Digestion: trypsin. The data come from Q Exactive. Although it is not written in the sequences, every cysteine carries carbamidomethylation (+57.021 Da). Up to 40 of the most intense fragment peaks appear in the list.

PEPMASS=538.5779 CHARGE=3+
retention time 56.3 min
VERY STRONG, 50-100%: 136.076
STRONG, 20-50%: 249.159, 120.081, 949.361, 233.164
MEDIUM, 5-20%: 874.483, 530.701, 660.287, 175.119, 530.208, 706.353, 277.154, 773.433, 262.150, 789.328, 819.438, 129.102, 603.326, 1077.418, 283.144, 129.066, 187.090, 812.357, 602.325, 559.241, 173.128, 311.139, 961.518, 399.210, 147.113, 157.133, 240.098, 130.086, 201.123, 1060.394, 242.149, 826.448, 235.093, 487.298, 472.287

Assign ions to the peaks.
m/z 120.081: immonium F
m/z 136.076: immonium Y
m/z 175.119: y_1
m/z 242.149: LQ internal
m/z 249.159: a_2
m/z 262.150: y_2
m/z 277.154: b_2
m/z 283.144: YF-CO internal
m/z 311.139: YF internal
m/z 399.210: y_3
m/z 530.208: y_8-H2O²⁺
m/z 530.701: y_8-NH3²⁺
m/z 559.241: y_4
m/z 660.287: y_5
m/z 789.328: y_6
m/z 949.361: y_7
m/z 1060.394: y_8-NH3
m/z 1077.418: y_8

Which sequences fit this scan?
LYFLQCETCHSR (0.99)

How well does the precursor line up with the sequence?
Computed m/z 538.5782, giving -0.5 ppm error.

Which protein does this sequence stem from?
Eukaryotic translation initiation factor 2 subunit 2 (eif2s2, A0A8P4FWB5), residues 296 to 307.

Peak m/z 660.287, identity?
The ion at m/z 660.287 is y_5, corresponding to the last 5 residues (TCHSR), charge 1+.

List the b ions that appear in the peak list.
b2.